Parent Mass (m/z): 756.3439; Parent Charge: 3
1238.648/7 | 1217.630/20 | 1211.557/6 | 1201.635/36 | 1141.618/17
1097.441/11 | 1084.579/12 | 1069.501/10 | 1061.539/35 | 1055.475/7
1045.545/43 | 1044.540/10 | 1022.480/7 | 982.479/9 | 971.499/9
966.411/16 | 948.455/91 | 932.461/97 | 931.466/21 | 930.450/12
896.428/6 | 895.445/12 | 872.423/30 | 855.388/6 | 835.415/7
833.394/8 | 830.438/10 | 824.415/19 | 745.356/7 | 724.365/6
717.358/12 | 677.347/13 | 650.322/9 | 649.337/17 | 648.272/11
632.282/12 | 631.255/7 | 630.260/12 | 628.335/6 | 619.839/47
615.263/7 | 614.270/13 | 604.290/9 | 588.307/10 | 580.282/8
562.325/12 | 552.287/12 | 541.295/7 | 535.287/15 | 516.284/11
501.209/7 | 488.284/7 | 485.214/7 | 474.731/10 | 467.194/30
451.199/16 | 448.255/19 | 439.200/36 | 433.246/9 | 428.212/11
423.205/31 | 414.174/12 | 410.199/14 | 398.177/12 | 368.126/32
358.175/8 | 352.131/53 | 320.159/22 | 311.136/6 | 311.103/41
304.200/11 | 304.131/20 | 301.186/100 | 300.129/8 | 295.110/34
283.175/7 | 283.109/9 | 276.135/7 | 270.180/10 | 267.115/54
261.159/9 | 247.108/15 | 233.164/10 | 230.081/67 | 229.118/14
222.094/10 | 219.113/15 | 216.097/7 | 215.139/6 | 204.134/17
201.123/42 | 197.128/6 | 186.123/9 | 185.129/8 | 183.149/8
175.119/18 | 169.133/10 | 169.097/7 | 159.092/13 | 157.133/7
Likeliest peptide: DLNSQADSLMTSSAFDTSQVK + a sodium ion in place of a proton (+21.982 Da) (site open)
How sure: uncertain
Measured neutral mass: 2266.010 Da
Fragment assignments:
201.123,a2
824.415,y7
966.411,b9
229.118,b2
677.347,y6
562.325,y5
895.445,y8
1097.441,b10
1069.501,y10
982.479,y9
855.388,y16++

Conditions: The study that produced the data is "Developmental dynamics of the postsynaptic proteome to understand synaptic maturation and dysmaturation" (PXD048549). The study covers Callithrix jacchus and Mus musculus. The proteins underwent trypsin digestion. Measured on Q Exactive HF-X (HCD).